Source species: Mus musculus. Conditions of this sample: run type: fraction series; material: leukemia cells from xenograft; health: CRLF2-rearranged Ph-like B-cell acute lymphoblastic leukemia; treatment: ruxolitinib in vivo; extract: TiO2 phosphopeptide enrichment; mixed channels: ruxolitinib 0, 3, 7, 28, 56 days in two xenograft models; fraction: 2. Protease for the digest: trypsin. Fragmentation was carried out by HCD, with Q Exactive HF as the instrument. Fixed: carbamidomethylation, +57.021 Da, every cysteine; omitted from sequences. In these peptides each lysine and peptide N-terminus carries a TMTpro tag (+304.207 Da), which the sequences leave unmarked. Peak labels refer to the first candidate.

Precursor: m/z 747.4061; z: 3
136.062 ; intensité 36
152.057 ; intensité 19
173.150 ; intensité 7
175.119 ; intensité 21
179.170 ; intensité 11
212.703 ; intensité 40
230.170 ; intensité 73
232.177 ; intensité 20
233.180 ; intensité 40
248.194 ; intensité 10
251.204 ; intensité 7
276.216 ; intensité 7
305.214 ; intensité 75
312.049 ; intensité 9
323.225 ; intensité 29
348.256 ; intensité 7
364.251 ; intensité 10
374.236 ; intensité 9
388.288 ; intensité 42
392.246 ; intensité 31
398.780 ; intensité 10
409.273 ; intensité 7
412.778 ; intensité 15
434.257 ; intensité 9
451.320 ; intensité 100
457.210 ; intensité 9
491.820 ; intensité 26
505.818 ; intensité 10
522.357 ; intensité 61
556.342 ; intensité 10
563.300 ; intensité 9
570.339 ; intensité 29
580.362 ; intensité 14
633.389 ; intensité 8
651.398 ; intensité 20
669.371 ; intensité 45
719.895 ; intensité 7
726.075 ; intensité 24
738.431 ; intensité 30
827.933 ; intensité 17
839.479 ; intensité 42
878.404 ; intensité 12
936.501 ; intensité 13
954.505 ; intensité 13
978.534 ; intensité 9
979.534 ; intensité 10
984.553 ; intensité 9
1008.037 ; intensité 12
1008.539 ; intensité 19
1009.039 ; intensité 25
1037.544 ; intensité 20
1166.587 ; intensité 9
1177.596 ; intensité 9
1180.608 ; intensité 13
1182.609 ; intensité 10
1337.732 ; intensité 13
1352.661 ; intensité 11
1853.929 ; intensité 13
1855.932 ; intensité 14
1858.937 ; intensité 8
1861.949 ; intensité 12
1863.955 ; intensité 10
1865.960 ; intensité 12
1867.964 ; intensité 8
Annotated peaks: [(305.214, "cleaved tag"), (364.251, "a1+"), (392.246, "b1+"), (412.778, "b2++"), (451.320, "y1+"), (505.818, "b3++"), (522.357, "y2+"), (570.339, "b4++"), (633.389, "y3-H2O+"), (651.398, "y3+"), (726.075, "precursor-CH4SO+++"), (738.431, "y4+"), (839.479, "y5+"), (936.501, "y6-H2O+"), (954.505, "y6+"), (1037.544, "y7-CH4SO+"), (1166.587, "y8-CH4SO+"), (1337.732, "b6-CH4SO+"), (1352.661, "y9-CH4SO+")]
Candidate: SKWEM(ox)DTSEAK - 99%
Chemical formula: C79[13C]21H161N17[15N]6O31S | Share of listed intensity explained: 41% | Bonds covered: 10 of 10 | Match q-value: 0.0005 | Source protein: YLP motif-containing protein 1 (Ylpm1, Q9R0I7) | Observed mass: 2239.196 Da